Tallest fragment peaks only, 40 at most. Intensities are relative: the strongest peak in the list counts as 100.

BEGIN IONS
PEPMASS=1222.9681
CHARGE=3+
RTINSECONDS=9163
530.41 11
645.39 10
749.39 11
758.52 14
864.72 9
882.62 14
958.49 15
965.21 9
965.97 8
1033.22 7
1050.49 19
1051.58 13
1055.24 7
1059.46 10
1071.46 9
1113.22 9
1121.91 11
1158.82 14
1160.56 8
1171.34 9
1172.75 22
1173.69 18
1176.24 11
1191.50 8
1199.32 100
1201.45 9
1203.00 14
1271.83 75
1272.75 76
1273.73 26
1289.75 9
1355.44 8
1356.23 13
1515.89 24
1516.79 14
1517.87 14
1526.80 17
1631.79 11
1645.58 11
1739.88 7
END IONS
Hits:
- [+229.1629]-LWANEDTLVPGTPDLWNPEAPAPAPVHGLGFR [fairly confident, 90%]
Precursor mass error: -0.2 ppm; Observed mass: 3665.882 Da; Residues whose order the peaks leave open: L1-D6, P10-T12, P13-D14, L15-N17, P18-E19, A20-A22, P23-A24, P25-R32
Fragment ions: b7++ 530.41, y13++ 645.39, y15++ 758.52, y8 882.62, b6 958.49, y18++ 965.21, y10 1050.49, y10 M+1 1051.58, b7 1059.46, y20++ 1071.46, y21++ or y11 1121.91, b8 1172.75, b8 M+1 1173.69, b9 1271.83, y13-NH3 1272.75, y13 1289.75, y26++ 1355.44, y15 1515.89, y15 M+1 1516.79, b12 1526.80

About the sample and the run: Organism(s): Paratrimastix pyriformis. For digestion, trypsin was used. Recorded with CID fragmentation (instrument: Orbitrap Fusion). Fragment masses are of low resolution, good to about 0.5 m/z.